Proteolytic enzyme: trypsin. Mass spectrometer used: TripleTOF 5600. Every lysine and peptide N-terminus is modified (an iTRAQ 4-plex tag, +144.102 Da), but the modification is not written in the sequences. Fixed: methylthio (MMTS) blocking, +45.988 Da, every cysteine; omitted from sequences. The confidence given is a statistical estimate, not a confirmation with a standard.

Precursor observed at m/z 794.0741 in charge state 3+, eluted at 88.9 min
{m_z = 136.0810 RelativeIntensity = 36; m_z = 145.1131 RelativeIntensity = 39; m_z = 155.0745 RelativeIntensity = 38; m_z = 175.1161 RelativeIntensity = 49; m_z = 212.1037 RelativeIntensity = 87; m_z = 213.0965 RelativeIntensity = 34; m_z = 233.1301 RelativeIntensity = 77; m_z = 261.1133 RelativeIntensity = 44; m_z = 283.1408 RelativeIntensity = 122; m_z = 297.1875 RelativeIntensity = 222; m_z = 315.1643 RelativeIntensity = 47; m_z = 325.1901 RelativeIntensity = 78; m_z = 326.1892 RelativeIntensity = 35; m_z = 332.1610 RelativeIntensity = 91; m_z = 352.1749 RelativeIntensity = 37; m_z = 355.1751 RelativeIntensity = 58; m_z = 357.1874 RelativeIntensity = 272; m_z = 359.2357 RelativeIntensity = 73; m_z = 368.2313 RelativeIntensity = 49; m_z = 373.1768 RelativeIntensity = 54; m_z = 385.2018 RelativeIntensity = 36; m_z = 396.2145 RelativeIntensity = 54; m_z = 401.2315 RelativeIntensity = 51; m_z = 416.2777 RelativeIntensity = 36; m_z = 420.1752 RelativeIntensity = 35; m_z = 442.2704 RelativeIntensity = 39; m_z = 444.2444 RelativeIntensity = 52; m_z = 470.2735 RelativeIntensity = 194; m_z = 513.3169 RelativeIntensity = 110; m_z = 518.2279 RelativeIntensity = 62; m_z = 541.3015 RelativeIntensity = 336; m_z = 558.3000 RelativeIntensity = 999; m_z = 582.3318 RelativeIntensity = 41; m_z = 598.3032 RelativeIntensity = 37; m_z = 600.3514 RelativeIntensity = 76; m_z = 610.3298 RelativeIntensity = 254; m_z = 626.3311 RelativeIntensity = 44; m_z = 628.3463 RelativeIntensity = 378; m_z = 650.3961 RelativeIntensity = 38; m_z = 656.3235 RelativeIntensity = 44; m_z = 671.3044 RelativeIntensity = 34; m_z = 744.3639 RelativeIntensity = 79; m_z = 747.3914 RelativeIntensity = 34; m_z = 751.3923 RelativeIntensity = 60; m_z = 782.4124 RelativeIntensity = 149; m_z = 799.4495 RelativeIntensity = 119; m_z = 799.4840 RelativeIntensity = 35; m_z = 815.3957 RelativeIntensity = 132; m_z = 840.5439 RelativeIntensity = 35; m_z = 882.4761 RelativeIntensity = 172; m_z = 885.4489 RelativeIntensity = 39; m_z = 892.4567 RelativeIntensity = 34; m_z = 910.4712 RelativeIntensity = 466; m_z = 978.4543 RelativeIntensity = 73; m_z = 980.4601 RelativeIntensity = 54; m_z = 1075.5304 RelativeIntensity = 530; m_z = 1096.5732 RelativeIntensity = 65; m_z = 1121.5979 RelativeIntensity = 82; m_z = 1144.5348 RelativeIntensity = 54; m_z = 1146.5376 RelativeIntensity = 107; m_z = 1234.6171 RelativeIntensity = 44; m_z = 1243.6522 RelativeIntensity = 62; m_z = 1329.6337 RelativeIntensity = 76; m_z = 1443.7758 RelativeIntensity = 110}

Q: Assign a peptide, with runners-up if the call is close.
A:
* PDLASPGQPGGLAPYAADPAQSR (prob. 99%)

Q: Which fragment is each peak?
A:
  558.30 y(5)
  1075.53 y(10)
  910.47 b(8)
  628.35 b(5)
  541.30 b(4)
  357.19 b(2)
  610.33 b(5)-H2O
  470.27 b(3)
  882.48 a(8)
  782.41 b(7)
  815.40 y(8)
  283.14 internal PGQ
  513.32 a(4)
  1146.54 y(11)
  332.16 internal APY
  212.10 internal PGG
  744.36 y(7)
  978.45 y(9)
  373.18 y(3)-NH3
  175.12 y(1)
  442.27 a(3)
  892.46 b(8)-H2O

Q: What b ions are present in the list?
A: b2, b3, b4, b5, b7 and b8.

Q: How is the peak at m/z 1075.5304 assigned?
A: m/z 1075.5304 is y(10): the last 10 residues (PYAADPAQSR), charge 1+.

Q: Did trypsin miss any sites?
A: Missed cleavages: none.